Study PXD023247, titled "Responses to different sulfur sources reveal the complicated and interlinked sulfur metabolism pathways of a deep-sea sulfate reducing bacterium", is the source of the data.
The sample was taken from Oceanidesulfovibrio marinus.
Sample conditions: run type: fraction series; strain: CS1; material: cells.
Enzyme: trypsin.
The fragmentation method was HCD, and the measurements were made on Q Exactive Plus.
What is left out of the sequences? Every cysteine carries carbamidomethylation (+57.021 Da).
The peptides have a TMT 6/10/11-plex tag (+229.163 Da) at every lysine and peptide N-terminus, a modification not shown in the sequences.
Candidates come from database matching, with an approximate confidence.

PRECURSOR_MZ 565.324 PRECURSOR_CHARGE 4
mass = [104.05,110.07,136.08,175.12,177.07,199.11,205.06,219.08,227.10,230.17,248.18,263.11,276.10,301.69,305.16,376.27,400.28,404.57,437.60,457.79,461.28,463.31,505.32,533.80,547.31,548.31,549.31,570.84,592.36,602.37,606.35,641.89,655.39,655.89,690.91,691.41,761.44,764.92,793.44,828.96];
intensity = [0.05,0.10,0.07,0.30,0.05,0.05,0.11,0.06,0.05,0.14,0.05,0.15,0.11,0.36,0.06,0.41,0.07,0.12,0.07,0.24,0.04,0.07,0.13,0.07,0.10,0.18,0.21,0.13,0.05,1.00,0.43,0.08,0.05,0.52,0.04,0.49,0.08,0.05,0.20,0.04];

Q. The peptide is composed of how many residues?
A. 15 residues.

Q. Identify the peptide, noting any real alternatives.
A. ETPKPEAVAM[Oxidation]GAPEK
How sure: 99%

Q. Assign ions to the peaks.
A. immonium M at 104.05; M[Oxidation]G-28 internal at 177.07; TP internal at 199.11; M[Oxidation]G internal at 205.06; AM[Oxidation] internal at 219.08; PE internal at 227.10; whole tag at 230.17; AM[Oxidation]G internal at 276.10; y3(2+) at 301.69; y1 at 376.27; b4(2+) at 457.79; y2 at 505.32; b6(2+) at 570.84; y3 at 602.37; b7(2+) at 606.35; b8(2+) at 655.89; b9(2+) at 691.41; b10(2+) at 764.92; b11(2+) at 793.44; b12(2+) at 828.96